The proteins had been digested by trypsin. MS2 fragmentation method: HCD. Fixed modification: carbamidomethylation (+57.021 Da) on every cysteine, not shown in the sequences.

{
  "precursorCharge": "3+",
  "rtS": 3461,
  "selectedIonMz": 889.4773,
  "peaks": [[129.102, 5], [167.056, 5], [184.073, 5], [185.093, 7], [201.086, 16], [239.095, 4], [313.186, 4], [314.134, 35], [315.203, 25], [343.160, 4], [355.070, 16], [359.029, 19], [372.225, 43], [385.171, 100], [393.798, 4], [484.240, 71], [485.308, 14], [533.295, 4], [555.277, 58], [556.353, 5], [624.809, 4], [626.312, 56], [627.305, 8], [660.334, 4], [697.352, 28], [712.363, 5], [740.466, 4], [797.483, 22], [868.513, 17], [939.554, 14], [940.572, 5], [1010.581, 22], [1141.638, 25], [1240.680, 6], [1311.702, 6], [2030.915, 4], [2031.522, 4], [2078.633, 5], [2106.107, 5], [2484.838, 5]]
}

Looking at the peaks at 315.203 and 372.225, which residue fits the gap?
They sit 57.022 apart, and that matches glycine (G) (residue mass 57.021).

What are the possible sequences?
[+42.0106]-AAEAVAAAVGTGATTAAVMAAAGIAAIGPAK
Reliability: confident

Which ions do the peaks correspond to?
| m/z | ion |
|---|---|
| 129.102 | y1-H2O |
| 185.093 | b2 |
| 201.086 | internal AE |
| 313.186 | internal AVAA |
| 314.134 | b3 |
| 315.203 | y3 |
| 372.225 | y4 |
| 385.171 | b4 |
| 484.240 | b5 |
| 485.308 | y5 |
| 555.277 | b6 |
| 626.312 | b7 |
| 697.352 | b8 |
| 740.466 | y8 |
| 797.483 | y9 |
| 868.513 | y10 |
| 939.554 | y11 |
| 1141.638 | y13 |